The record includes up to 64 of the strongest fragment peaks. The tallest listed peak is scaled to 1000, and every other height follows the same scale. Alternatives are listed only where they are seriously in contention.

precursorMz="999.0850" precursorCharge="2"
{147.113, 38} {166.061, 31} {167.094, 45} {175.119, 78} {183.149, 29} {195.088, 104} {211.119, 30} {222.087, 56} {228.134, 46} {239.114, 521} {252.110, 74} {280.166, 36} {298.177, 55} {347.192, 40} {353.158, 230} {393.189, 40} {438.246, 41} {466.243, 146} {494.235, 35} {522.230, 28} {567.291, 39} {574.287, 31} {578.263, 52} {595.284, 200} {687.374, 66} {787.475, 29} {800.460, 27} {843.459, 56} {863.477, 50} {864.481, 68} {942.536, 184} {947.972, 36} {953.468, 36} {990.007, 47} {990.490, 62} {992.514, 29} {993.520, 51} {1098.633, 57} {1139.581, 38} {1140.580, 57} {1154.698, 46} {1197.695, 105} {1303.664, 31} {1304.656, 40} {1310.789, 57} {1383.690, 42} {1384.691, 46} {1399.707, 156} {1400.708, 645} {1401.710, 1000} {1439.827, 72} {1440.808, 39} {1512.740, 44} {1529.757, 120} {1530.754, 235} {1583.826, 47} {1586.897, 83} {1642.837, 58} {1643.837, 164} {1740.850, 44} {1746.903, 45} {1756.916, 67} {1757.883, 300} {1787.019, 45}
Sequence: IPSLFEIVVRPTGQLAEK (confidence 0.99)
Elemental formula: C92H153N23O26; Theoretical neutral mass: 1996.1357 Da; Precursor mass error: +9.9 ppm; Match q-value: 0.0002; Species: Homo sapiens; Stretches of unproven order: V9-R10, P11-L15, A16-E17
Assignments:
147.11 → y1
347.19 → y3
843.46 → y8
1098.63 → y10
1197.70 → y11
1310.79 → y12
1439.83 → y13
1586.90 → y14
1787.02 → y16
942.54 → y17^2
298.18 → b3
687.37 → b6
800.46 → b7
1154.70 → b10
280.17 → b3-H2O
183.15 → a2

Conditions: Taxonomy: Homo sapiens. Recorded for this sample: material: anti-Flag immunoprecipitate from whole-cell lysate; extract: Flag affinity pull-down, SDS-PAGE gel bands. Enzyme used for proteolysis: trypsin. Spectra were acquired by HCD fragmentation; the instrument was Q Exactive HF.